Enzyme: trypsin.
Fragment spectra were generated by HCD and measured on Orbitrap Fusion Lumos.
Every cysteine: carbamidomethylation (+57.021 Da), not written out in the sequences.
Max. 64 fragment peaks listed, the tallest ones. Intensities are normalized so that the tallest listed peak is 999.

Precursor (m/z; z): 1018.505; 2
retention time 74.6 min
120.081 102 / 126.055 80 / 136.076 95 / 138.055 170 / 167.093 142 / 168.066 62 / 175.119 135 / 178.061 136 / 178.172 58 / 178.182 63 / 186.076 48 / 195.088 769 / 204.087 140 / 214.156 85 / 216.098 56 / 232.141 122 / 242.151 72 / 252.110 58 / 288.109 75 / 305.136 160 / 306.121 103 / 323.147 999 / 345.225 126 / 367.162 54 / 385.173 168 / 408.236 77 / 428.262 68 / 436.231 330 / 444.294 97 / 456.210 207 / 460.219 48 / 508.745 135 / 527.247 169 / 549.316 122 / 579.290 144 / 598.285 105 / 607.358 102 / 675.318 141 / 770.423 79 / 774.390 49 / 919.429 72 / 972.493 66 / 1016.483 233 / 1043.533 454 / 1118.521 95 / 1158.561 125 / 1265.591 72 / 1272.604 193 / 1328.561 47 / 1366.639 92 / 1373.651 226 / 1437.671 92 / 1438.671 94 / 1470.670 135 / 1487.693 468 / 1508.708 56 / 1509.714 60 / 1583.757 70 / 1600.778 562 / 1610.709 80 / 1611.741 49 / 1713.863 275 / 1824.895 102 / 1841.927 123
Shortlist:
* GHQILNTNDAW[Oxidation]YYVLGR 0.90
Mods: oxidation on W11; Elemental formula: C92H134N26O27; Explained intensity: 66%; Bonds covered: 15 of 16
What each peak is: 175.12 (y1), 232.14 (y2), 345.23 (y3), 444.29 (y4), 607.36 (y5), 770.42 (y6), 972.49 (y7), 1043.53 (y8), 1158.56 (y9), 1272.60 (y10), 1373.65 (y11), 1487.69 (y12), 1600.78 (y13), 1713.86 (y14), 1841.93 (y15), 195.09 (b2), 323.15 (b3), 436.23 (b4), 549.32 (b5), 1470.67 (y12-NH3), 1583.76 (y13-NH3), 1824.90 (y15-NH3), 305.14 (b3-H2O), 306.12 (b3-NH3), 167.09 (a2), 408.24 (a4), 214.16 (int(QI-CO)), 216.10 (int(NT)), 242.15 (int(QI)), 136.08 (Imm-Y)